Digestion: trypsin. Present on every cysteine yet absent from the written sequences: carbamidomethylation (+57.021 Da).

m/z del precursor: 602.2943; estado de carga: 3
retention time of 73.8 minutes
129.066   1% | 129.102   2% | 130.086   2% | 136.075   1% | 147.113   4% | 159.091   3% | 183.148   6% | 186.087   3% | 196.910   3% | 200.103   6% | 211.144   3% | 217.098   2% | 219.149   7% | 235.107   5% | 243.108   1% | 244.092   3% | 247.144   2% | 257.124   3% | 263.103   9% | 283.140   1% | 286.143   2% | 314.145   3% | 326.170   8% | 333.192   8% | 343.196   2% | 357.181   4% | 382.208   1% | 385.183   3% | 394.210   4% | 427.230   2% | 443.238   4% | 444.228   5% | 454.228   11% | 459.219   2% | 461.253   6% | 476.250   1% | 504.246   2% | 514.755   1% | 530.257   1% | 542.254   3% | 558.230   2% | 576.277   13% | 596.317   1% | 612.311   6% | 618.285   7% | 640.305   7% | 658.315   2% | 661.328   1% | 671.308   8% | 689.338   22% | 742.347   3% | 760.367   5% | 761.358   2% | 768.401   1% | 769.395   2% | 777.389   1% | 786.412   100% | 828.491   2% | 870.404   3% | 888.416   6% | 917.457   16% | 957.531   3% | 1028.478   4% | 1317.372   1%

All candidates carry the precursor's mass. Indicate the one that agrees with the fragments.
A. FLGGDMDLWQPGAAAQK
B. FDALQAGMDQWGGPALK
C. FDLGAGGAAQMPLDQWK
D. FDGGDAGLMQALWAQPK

FDLGAGGAAQMPLDQWK, candidate C.

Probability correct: 99%
Labelled peaks:
- 147.113: y1
- 333.192: y2
- 461.253: y3
- 576.277: y4
- 786.412: y6
- 917.457: y7
- 263.103: b2
- 504.246: b5
- 618.285: b7
- 689.338: b8
- 760.367: b9
- 888.416: b10
- 129.102: y1-H2O
- 130.086: y1-NH3
- 443.238: y3-H2O
- 444.228: y3-NH3
- 768.401: y6-H2O
- 769.395: y6-NH3
- 1028.478: y8-NH3
- 514.755: y8-NH3++
- 671.308: b8-H2O
- 742.347: b9-H2O
- 870.404: b10-H2O
- 235.107: a2
- 476.250: a5
- 661.328: a8
- 129.066: int. GA
- 183.148: int. PL-CO
- 186.087: int. GAG
- 200.103: int. AQ
- 211.144: int. PL
- 243.108: int. GAGG
- 244.092: int. DQ
- 257.124: int. AGGA
- 326.170: int. PLD
- 454.228: int. PLDQ
- 640.305: int. PLDQW
- 159.091: imm(W)